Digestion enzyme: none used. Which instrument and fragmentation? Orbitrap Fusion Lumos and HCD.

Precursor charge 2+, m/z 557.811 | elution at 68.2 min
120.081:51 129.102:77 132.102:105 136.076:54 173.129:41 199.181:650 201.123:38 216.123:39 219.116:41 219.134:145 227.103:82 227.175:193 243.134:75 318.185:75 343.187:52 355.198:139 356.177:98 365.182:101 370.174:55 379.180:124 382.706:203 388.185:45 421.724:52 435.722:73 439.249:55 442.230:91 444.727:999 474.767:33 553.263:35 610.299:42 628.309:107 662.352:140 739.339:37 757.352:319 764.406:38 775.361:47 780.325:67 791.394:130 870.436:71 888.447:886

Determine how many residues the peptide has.
Its length is 9 residues.

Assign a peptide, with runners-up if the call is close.
LLPEKSWEI 99%

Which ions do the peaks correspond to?
y7^2 444.727
y7 888.447
a2 199.181
internal PEKSWE 757.352
b2 227.175
y5 662.352
internal PEK 355.198
y6 791.394
internal PEKSW 628.309
y1 132.102
internal PEKS 442.230
internal PE 227.103
y2-H2O 243.134
y7-H2O^2 435.722
y7-H2O 870.436

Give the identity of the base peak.
The annotation at m/z 444.727 is y7^2, which stands for the last 7 residues (PEKSWEI), charge 2+.

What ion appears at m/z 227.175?
That's b2 at m/z 227.175, in other words the first 2 residues (LL), charge 1+.

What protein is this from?
Tyrosine aminotransferase (TAT, P17735), residues 188 to 196.